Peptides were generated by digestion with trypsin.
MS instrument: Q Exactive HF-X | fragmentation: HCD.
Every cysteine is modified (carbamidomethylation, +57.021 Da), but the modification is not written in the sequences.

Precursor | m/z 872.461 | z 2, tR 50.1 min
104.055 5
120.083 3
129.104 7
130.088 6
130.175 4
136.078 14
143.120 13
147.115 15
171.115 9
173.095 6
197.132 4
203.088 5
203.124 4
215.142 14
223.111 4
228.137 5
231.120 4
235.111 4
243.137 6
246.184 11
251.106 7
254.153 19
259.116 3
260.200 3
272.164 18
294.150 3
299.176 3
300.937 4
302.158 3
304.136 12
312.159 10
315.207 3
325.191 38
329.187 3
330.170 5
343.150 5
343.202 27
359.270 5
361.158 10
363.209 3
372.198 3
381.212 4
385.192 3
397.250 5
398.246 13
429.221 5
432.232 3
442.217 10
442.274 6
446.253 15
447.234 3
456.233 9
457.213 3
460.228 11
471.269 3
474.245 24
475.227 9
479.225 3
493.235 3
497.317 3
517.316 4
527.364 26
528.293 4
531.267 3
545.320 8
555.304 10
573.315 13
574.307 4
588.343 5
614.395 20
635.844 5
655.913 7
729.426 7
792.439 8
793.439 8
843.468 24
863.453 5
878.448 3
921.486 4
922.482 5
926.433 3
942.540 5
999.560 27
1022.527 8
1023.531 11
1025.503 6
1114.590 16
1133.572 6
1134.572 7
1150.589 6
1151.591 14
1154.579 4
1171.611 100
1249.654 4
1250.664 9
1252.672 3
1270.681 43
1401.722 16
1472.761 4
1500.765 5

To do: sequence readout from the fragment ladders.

A precursor at m/z 872.461 with charge 2+ means a neutral mass of 1742.907 Da.

y series, C-terminal end first, starting from the mass of water plus a proton (19.018):
y1 147.115: +128.097 = K
y2 246.184: +99.069 = V
y3 359.270: +113.086 = L/I
y5 527.364: +168.094 = tentatively A + P, order unknown
y6 614.395: +87.031 = S
y7 729.426: +115.031 = D
y8 843.468: +114.042 = N
y9 942.540: +99.072 = V
y10 999.560: +57.020 = G
y11 1114.590: +115.030 = D
y12 1171.611: +57.021 = G
y13 1270.681: +99.070 = V
y14 1401.722: +131.041 = M
y15 1472.761: +71.039 = A
What is left from the last y ion to MH+: 271.15 = a stretch that the mass alone does not identify

b ions, from the N-terminus, starting at a proton (1.007):
b2 171.115: +170.108 = tentatively A + V, or G + L/I, order unknown
b3 272.164: +101.049 = T
b4 343.202: +71.038 = A
b5 474.245: +131.043 = M
b6 573.315: +99.070 = V

From these steps alone: (170.108 Da)TAMVGDGVNDS(168.094 Da)LVK. Mass does not tell L from I, so L stands for either.

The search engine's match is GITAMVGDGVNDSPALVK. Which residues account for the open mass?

GI weighs 170.106, for the gap of 170.108.
PA weighs 168.090, for the gap of 168.094.
Whole peptide: calculated 1742.887 Da, measured 1742.907.

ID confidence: confident, 99%
Assignments: [(104.055, "Imm-M"), (129.104, "y1-H2O+"), (130.088, "y1-NH3+"), (143.120, "a2+"), (147.115, "y1+"), (171.115, "b2+"), (173.095, "int TA"), (197.132, "int IT-H2O"), (203.088, "int AM"), (203.124, "int MV-CO"), (215.142, "int IT"), (231.120, "int MV"), (246.184, "y2+"), (254.153, "b3-H2O+"), (272.164, "b3+"), (302.158, "int AMV"), (304.136, "int TAM"), (315.207, "a4+"), (325.191, "b4-H2O+"), (343.202, "b4+"), (359.270, "y3+"), (446.253, "a5+"), (456.233, "b5-H2O+"), (474.245, "b5+"), (527.364, "y5+"), (545.320, "a6+"), (555.304, "b6-H2O+"), (573.315, "b6+"), (614.395, "y6+"), (635.844, "y13++"), (729.426, "y7+"), (843.468, "y8+"), (863.453, "precursor-H2O++"), (942.540, "y9+"), (999.560, "y10+"), (1114.590, "y11+"), (1154.579, "y12-NH3+"), (1171.611, "y12+"), (1252.672, "y13-H2O+"), (1270.681, "y13+"), (1401.722, "y14+"), (1472.761, "y15+")]
Likely co-fragmented peptide: EISYVQTEGFAAGELK (2+), giving b2+ 243.137, y2+ 260.200, b3+ 330.170, b4+ 493.235, y6+ 588.343, y8+ 792.439, y9+ 921.486, y10+ 1022.527, y11+ 1150.589, y12+ 1249.654